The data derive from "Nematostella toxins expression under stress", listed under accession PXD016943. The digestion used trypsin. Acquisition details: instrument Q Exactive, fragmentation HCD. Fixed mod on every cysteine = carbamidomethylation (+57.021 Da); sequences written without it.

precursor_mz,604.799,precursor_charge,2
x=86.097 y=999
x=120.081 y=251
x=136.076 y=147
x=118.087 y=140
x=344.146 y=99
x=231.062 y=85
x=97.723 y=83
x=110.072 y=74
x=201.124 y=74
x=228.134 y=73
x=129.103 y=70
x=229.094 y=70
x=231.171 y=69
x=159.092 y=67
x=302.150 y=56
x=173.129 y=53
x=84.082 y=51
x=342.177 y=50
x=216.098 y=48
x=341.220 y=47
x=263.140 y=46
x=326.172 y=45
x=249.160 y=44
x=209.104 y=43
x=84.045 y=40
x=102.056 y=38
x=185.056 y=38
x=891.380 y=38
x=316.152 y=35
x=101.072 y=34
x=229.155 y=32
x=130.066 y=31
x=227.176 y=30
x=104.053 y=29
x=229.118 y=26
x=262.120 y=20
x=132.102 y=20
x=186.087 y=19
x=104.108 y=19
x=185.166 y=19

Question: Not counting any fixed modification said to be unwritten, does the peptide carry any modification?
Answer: Negative.

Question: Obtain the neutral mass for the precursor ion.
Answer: 1207.583 Da = 2 × (m/z − 1.00728).

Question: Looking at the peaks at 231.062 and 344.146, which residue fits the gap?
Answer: For a gap of 113.084, the match is leucine or isoleucine (L/I), with residue mass 113.084.

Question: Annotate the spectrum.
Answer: Imm-L/I 86.10, y1 118.09, Imm-F 120.08, internal-SI-CO 173.13, internal-NA 186.09, internal-SI 201.12, internal-NT 216.10, internal-DL 229.12, b2 231.06, y2 231.17, internal-FN 262.12, a3 316.15, b3 344.15, b8 891.38

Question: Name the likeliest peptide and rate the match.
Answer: DDLFNTNASIV
Assignment confidence: very strong

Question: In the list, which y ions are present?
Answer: y1 and y2.

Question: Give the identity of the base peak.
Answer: mz=86.097; ion=Imm-L/I; description=the immonium ion of leucine or isoleucine